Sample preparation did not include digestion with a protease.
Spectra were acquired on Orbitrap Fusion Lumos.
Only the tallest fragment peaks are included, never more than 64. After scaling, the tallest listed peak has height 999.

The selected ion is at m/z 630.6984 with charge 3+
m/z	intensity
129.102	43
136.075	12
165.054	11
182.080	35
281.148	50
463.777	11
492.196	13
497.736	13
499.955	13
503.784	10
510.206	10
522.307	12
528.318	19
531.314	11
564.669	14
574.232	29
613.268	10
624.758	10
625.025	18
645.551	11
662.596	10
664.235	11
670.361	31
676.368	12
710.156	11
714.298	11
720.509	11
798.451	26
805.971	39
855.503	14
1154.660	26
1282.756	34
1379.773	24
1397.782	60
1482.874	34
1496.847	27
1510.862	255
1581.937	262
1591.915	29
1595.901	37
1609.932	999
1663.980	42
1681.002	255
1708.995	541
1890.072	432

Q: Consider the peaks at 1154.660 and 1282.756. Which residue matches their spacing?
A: A residue mass of 128.095, that of lysine (K), matches the observed gap of 128.096.

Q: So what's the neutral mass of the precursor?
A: A neutral mass of 1889.073 Da follows from (m/z − 1.00728) × 3.

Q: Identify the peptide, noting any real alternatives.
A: SPRGSGKKKDIKDLVVY (high, 99%)

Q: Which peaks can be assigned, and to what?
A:
- 182.080: y1
- 281.148: y2
- 670.361: b7
- 798.451: b8
- 463.777: b9^2
- 1154.660: b11
- 1282.756: b12
- 1397.782: b13
- 1510.862: b14
- 1609.932: b15
- 1708.995: b16
- 1379.773: b13-18
- 1591.915: b15-18
- 1482.874: a14
- 1581.937: a15
- 1681.002: a16
- 625.025: precursor-17^3
- 1890.072: precursor
- 136.075: imm(Y)

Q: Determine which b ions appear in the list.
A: b7, b8, b9, b11, b12, b13, b14, b15 and b16.

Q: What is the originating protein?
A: NF-kappa-B-repressing factor (NKRF, O15226, Homo sapiens), residues 429 to 445.

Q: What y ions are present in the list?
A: y1 and y2.

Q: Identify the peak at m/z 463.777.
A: m/z 463.777 is identified as b9^2, representing the first 9 residues (SPRGSGKKK), charge 2+.